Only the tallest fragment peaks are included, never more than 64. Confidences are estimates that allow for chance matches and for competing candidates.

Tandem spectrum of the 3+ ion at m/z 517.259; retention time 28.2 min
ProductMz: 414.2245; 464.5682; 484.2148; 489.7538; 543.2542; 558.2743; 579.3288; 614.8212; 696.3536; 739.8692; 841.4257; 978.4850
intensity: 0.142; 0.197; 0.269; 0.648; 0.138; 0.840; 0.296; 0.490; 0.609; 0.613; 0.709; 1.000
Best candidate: ASYLHHFDEFKR [0.99]
Mods: none; Chemical formula: C72H100N20O19; Theoretical neutral mass: 1548.7474 Da; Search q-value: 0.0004; Neutral mass: 1548.755 Da; Residues whose order the peaks leave open: F7-D8, E9-R12
Peaks accounted for: 464.5682: y10^3, 489.7538: y7^2, 558.2743: y8^2, 579.3288: y4, 614.8212: y9^2, 696.3536: y10^2, 739.8692: y11^2, 841.4257: y6, 978.4850: y7

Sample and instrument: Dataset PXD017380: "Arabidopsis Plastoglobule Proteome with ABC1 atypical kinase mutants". Origin (species): Arabidopsis thaliana. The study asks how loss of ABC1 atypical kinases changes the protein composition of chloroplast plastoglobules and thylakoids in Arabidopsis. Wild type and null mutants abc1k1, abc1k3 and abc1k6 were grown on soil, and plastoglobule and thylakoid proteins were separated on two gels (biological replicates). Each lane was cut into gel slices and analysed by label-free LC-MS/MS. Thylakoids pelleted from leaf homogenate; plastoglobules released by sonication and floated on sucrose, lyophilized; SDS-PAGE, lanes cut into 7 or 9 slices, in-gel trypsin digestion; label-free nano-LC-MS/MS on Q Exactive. Recorded for this sample: strain: Col-0; time: 2.5 weeks growth; medium: soil, 16 hour photoperiod. The digesting enzyme was trypsin. For these measurements the instrument was Q Exactive.